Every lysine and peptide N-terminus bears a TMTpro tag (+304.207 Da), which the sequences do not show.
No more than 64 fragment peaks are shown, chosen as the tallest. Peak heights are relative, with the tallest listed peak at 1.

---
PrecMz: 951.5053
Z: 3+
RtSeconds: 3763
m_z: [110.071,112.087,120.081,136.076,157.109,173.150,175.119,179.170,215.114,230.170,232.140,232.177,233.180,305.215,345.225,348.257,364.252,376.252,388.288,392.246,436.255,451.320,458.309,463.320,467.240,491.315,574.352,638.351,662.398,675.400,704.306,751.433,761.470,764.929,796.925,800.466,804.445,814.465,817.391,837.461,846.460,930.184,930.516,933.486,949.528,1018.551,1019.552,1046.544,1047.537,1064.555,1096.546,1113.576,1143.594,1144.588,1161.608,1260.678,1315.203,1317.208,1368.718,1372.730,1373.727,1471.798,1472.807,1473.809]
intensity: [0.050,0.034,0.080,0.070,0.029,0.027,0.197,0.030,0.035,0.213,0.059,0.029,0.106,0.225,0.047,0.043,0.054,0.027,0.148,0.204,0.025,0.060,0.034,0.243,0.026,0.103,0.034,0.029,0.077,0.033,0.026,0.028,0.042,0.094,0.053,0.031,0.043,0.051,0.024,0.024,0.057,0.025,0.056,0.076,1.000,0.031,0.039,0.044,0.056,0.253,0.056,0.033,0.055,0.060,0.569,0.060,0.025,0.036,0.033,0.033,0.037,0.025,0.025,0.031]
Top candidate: SVM[Oxidation]TEEYKVPDGMVGFIIGR 99%
Molecular formula: C115[13C]14H208N26[15N]4O37S2 | Calculated mass: 2851.5109 Da | Mass error: -5.9 ppm | Bonds covered: 13 of 19 | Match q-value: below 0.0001 | Source protein: Far upstream element-binding protein 1 (FUBP1, Q96AE4) | Residues: 99-118 | Protein's organism: Homo sapiens | Measured neutral mass: 2851.494 Da
What each peak is:
112.087	immonium R-NH3
120.081	immonium F
136.076	immonium Y
157.109	y1-H2O
175.119	y1
215.114	y2-NH3
232.140	y2
305.215	whole tag
345.225	y3
364.252	a1
392.246	b1
458.309	y4
463.320	a2
491.315	b2
574.352	b3-CH4SO
638.351	b3
662.398	y6
675.400	b4-CH4SO
761.470	y7
796.925	b8++
804.445	b5-CH4SO
837.461	b9-H2O++
846.460	b9++
930.184	p-CH4SO+++
930.516	p-CH4SO+++ iso1
933.486	b6-CH4SO
949.528	y9
1047.537	y10-NH3
1064.555	y10
1096.546	b7-CH4SO
1143.594	y11-H2O
1144.588	y11-NH3
1161.608	y11
1260.678	y12

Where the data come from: Derived from Homo sapiens. The sample: strain: LNCaP; material: nuclear lysate. Proteolysis was carried out with trypsin. MS/MS on Orbitrap Exploris 480, fragmentation by HCD.